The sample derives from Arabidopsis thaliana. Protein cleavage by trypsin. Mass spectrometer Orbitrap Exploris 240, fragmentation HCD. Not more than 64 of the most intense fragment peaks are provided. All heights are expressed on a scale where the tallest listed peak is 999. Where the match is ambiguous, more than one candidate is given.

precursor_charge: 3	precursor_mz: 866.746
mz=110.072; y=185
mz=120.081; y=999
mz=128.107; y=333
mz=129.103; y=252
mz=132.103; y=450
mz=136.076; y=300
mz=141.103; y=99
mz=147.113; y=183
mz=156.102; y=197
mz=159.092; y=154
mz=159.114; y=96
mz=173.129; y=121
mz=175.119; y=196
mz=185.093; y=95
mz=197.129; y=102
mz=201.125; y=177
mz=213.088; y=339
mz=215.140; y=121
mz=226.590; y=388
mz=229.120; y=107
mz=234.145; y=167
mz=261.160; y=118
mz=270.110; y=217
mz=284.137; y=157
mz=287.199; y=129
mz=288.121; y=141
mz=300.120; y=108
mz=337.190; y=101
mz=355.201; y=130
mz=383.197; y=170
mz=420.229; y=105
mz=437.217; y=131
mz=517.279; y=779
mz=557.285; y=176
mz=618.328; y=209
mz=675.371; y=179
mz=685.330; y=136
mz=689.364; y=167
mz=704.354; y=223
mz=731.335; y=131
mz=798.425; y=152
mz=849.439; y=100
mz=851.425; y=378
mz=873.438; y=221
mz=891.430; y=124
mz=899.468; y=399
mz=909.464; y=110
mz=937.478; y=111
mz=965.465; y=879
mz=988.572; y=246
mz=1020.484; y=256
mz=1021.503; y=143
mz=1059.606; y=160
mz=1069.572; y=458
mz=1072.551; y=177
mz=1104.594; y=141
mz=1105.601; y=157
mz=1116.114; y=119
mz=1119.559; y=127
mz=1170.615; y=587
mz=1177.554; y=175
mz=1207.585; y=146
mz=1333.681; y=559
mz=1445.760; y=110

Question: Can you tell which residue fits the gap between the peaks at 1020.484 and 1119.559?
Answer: Delta = 99.075; match: valine (V) (residue mass 99.068).

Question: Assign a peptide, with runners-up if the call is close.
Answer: RWVDFFNPDSQSVEW[Oxidation]ATPWSK 90%

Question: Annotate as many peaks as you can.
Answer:
120.08 immonium F
129.10 y_1-H2O
147.11 y_1
159.09 immonium W
234.15 y_2
300.12 internal PDS
420.23 y_3
437.22 y_7-H2O 2+
517.28 y_4
557.29 b_4
618.33 y_5
689.36 y_6
704.35 b_5
731.34 b_12-H2O 2+
851.43 b_6
873.44 y_7-H2O
891.43 y_7
937.48 a_7
965.47 b_7
1020.48 y_8
1119.56 y_9
1177.55 b_9

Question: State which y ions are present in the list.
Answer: y1, y2, y3, y4, y5, y6, y7, y8 and y9.

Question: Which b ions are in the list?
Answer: b4, b5, b6, b7 and b9.